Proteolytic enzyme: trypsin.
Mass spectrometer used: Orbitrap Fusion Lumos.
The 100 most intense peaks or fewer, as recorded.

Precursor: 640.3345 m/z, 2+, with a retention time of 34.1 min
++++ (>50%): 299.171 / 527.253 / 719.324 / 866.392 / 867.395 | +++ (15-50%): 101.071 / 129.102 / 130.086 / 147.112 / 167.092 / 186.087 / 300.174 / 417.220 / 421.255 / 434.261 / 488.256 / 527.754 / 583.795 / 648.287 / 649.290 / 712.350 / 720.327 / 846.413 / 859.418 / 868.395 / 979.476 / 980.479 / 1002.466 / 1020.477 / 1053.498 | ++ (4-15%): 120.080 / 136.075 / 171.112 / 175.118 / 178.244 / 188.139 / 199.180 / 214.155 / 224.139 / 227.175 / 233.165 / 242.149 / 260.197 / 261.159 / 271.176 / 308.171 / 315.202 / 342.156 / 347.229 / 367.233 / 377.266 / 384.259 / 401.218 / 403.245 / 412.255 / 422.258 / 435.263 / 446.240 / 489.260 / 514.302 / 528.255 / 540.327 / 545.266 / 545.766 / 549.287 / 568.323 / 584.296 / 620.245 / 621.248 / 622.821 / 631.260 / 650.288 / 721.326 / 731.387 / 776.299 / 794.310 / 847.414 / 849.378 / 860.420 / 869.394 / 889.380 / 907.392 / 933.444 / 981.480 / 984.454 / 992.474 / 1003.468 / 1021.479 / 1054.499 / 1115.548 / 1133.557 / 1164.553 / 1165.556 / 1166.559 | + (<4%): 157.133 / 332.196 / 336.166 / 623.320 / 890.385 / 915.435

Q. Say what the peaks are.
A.
147.112	y1
260.197	y2
347.229	y3
434.261	y4
549.287	y5
712.350	y6
859.418	y7
1053.498	y8
527.253	y8(2+)
583.795	y9(2+)
227.175	b2
421.255	b3
568.323	b4
731.387	b5
846.413	b6
933.444	b7
1020.477	b8
1133.557	b9
129.102	y1-H2O
130.086	y1-NH3
403.245	b3-H2O
915.435	b7-H2O
1002.466	b8-H2O
1115.548	b9-H2O
199.180	a2
540.327	a4
620.245	int. H[+57.0215]FYD
120.080	imm F
136.075	imm Y
422.258	b3 M+1
435.263	y4 M+1
527.754	y8(2+) M+1
528.255	y8(2+) M+2
584.296	y9(2+) M+1
621.248	int. H[+57.0215]FYD M+1
847.414	b6 M+1
860.420	y7 M+1
1003.468	b8-H2O M+1
1021.479	b8 M+1
1054.499	y8 M+1

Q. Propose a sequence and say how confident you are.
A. LLH[+57.0215]FYDSSIK [90%]

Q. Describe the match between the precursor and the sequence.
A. The expected m/z is 640.3377, making the error -5.0 ppm.

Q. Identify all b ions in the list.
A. b2, b3, b4, b5, b6, b7, b8 and b9.

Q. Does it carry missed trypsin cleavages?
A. No missed cleavages.

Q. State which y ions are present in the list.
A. y1, y2, y3, y4, y5, y6, y7, y8 and y9.